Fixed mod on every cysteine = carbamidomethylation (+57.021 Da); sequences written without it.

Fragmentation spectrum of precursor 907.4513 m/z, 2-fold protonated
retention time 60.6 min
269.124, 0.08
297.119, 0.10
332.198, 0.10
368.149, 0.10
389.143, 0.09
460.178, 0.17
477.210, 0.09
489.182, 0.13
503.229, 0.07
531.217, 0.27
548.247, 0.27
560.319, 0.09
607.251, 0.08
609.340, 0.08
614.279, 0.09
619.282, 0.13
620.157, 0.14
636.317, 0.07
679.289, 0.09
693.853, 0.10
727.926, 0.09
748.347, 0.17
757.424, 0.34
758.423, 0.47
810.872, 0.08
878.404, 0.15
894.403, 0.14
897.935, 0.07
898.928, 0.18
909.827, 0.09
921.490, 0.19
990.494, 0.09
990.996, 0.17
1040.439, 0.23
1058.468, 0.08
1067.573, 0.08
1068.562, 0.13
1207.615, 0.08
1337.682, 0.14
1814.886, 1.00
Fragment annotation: 297.119 b4-NH3; 332.198 y3; 460.178 b5-NH3; 477.210 b5; 531.217 b6-NH3; 548.247 b6; 619.282 b7; 757.424 y7; 894.403 b9; 898.928 precursor-NH3++; 1040.439 b10-NH3; 1067.573 y9; 1337.682 y12
Proposed peptide: AAGNYAAQFYPTNLANK (strong)
PTMs: none | Theoretical neutral mass: 1812.8795 Da | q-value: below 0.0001

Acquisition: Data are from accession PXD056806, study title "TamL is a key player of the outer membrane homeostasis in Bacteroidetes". Sample source (organism): Flavobacterium johnsoniae. Conditions of this sample: medium: CYE medium. Proteins were proteolysed with trypsin. MS/MS acquired on timsTOF Pro.